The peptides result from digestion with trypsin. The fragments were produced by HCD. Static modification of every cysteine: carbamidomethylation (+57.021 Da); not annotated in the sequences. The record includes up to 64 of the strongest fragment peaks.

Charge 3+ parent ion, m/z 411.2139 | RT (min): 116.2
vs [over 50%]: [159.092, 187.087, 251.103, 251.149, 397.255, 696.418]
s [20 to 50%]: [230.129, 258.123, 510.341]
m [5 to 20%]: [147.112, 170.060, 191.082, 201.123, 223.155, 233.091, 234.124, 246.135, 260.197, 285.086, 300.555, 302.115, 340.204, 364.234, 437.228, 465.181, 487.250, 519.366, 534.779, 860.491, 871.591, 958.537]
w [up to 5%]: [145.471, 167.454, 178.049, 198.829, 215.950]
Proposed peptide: AWDYWLHLK (prob. 99%)
Modified residues: none
Chemical formula: C62H82N14O13
Share of listed intensity explained: 60%
Cleavages seen: 6 of 8
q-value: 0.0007
Measured neutral mass: 1230.620 Da
Order not shown by the fragments: A1-W2, D3-Y4
Peaks accounted for: 147.11 [y1 +K]; 260.20 [y2 +L]; 397.26 [y3 +H]; 510.34 [y4 +L]; 696.42 [y5 +W]; 258.12 [b2 +AW]; 230.13 [a2]; 223.16 [internal-LH-CO]; 251.15 [internal-LH]; 302.12 [internal-WD]; 364.23 [internal-LHL]; 437.23 [internal-WLH]; 159.09 [immonium W]